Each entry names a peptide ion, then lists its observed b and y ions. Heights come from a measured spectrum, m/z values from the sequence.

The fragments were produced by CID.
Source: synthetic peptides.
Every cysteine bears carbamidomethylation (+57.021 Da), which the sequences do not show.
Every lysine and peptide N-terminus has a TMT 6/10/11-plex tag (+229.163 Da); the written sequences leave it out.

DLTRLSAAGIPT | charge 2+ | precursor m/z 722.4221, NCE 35
330.202 / 25 [y3]
345.197 / 68 [b1]
387.224 / 18 [y4]
443.261 / 18 [y9^2]
458.281 / 54 [b2]
493.785 / 32 [y10^2]
529.298 / 71 [y6]
550.327 / 18 [y11^2]
557.825 / 100 [b9^2]
559.329 / 29 [b3]
614.367 / 14 [b10^2]
616.330 / 14 [y7]
662.893 / 14 [b11^2]
715.430 / 7 [b4]
729.414 / 4 [y8]
828.514 / 18 [b5]
885.515 / 21 [y9]
915.546 / 18 [b6]
986.583 / 82 [b7]
1057.620 / 61 [b8]
1099.647 / 86 [y11]
1114.642 / 64 [b9]

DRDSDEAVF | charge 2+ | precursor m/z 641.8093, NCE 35
265.155 / 2 [y2]
345.197 / 6 [b1]
352.182 / 2 [b4^2]
409.696 / 55 [b5^2]
465.234 / 3 [y4]
469.714 / 1 [y8^2]
474.217 / 30 [b6^2]
501.298 / 5 [b2]
509.736 / 51 [b7^2]
559.270 / 100 [b8^2]
580.261 / 2 [y5]
616.325 / 11 [b3]
818.384 / 5 [b5]
938.421 / 5 [y8]
947.427 / 3 [b6]
1018.464 / 18 [b7]
1117.532 / 5 [b8]

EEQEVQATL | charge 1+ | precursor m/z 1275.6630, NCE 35
359.213 / 1 [b1]
488.255 / 9 [b2]
616.314 / 16 [b3]
745.357 / 64 [b4]
844.425 / 71 [b5]
972.484 / 100 [b6]
1043.521 / 97 [b7]
1144.568 / 62 [b8]

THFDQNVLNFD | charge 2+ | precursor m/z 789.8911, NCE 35
281.113 / 3 [y2]
331.218 / 1 [b1]
395.156 / 4 [y3]
429.719 / 2 [b5^2]
468.277 / 3 [b2]
486.740 / 20 [b6^2]
508.240 / 5 [y4]
536.275 / 24 [b7^2]
592.817 / 25 [b8^2]
607.309 / 1 [y5]
615.345 / 4 [b3]
624.786 / 2 [y10^2]
649.838 / 94 [b9^2]
721.352 / 3 [y6]
723.372 / 100 [b10^2]
730.372 / 9 [b4]
849.410 / 2 [y7]
858.431 / 6 [b5]
964.437 / 1 [y8]
972.474 / 5 [b6]
1071.542 / 25 [b7]
1184.626 / 19 [b8]
1298.669 / 1 [b9]

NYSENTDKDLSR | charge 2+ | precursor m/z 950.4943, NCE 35
344.213 / 7 [b1]
375.235 / 29 [y3]
490.262 / 3 [y4]
507.276 / 8 [b2]
589.322 / 2 [y8^2]
594.308 / 6 [b3]
705.867 / 2 [b8^2]
723.351 / 12 [b4]
763.380 / 12 [b9^2]
778.891 / 6 [y11^2]
819.922 / 2 [b10^2]
837.394 / 6 [b5]
847.520 / 100 [y5]
863.438 / 12 [b11^2]
938.442 / 2 [b6]
962.547 / 3 [y6]
1053.469 / 85 [b7]
1063.594 / 3 [y7]
1177.637 / 15 [y8]
1306.680 / 3 [y9]
1393.712 / 10 [y10]
1410.727 / 3 [b8]
1525.753 / 46 [b9]
1556.775 / 7 [y11]
1638.838 / 1 [b10]
1725.870 / 4 [b11]

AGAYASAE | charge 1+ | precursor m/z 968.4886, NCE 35
301.207 / 13 [b1]
358.229 / 15 [b2]
429.266 / 49 [b3]
592.329 / 96 [b4]
663.366 / 79 [b5]
750.398 / 100 [b6]
821.435 / 74 [b7]

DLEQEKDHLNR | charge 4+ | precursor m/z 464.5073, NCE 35
175.119 / 9 [y1]
270.156 / 42 [y4^2]
289.162 / 17 [y2]
327.670 / 8 [y5^2]
337.868 / 21 [y6^3]
345.197 / 36 [b1]
380.882 / 6 [y7^3]
402.246 / 66 [y3]
423.568 / 27 [y8^3]
458.281 / 20 [b2]
485.261 / 19 [b8^3]
504.277 / 30 [y10^3]
506.298 / 48 [y6^2]
522.956 / 11 [b9^3]
539.305 / 40 [y4]
560.970 / 37 [b10^3]
570.820 / 41 [y7^2]
587.324 / 79 [b3]
601.345 / 25 [b6^2]
634.849 / 21 [y8^2]
654.332 / 17 [y5]
658.859 / 100 [b7^2]
699.370 / 3 [y9^2]
715.382 / 14 [b4]
727.388 / 6 [b8^2]
755.912 / 2 [y10^2]
844.425 / 8 [b5]

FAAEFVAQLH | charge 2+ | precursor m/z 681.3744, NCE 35
269.161 / 20 [y2]
377.239 / 6 [b1]
397.219 / 5 [y3]
448.276 / 80 [b2]
468.257 / 16 [y4]
519.313 / 4 [b3]
567.325 / 8 [y5]
648.355 / 42 [b4]
714.393 / 10 [y6]
795.424 / 72 [b5]
843.436 / 1 [y7]
894.492 / 59 [b6]
914.473 / 4 [y8]
965.529 / 45 [b7]
985.510 / 4 [y9]
1093.588 / 83 [b8]
1206.672 / 100 [b9]

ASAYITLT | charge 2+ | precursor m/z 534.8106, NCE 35
233.150 / 22 [y2]
334.197 / 22 [y3]
388.239 / 11 [b2]
447.281 / 22 [y4]
459.276 / 22 [b3]
622.340 / 22 [b4]
735.424 / 78 [b5]
836.472 / 100 [b6]